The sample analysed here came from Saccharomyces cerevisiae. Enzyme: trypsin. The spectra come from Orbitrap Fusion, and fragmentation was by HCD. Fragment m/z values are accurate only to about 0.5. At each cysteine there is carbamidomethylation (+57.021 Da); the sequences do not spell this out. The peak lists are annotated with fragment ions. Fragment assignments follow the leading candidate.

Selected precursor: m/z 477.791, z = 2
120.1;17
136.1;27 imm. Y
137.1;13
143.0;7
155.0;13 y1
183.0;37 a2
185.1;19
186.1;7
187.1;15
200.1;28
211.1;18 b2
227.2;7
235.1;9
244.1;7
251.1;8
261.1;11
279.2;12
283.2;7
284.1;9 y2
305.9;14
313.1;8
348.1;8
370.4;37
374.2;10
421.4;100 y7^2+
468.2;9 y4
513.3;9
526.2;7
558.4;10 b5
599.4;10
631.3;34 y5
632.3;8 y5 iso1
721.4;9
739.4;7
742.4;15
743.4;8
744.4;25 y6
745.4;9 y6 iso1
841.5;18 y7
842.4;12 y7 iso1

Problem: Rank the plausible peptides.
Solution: LPLYALEK(+8) [99%]

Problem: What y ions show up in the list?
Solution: y1, y2, y4, y5, y6 and y7.

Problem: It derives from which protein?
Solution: 3-hydroxy-3-methylglutaryl-coenzyme A reductase 1 (HMG1, P12683), residues 630 to 637.

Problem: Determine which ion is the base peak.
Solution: The peak at m/z 421.4 is assigned to y7^2+, which represents the last 7 residues (PLYALEK), charge 2+.